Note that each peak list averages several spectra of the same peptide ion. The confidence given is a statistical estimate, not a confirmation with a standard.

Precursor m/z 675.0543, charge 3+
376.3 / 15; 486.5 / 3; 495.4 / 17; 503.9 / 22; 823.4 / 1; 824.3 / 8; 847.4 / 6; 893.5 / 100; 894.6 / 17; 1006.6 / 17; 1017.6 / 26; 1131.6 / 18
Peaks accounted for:
y1: 376.3
y5: 893.5
y6: 1006.6
y6²⁺: 503.9
b6: 847.4
b8: 1017.6
b13²⁺: 824.3
y5 iso1: 894.6
Best match: [TMT6plex]-SNLVGM[Oxidation]GIIPLC[Carbamidomethyl]FK[TMT6plex]
Estimated probability: 90%
Elemental formula: C86[13C]8H157N19[15N]2O23S2
Calculated monoisotopic mass: 2022.1412 Da
Share of listed intensity explained: 84%
Stretches of unproven order: S1-M6, G7-I8, P10-F13

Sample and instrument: The sample was obtained from Zea mays. Frag. method: CID. Expect fragment mass errors of up to 0.5 m/z.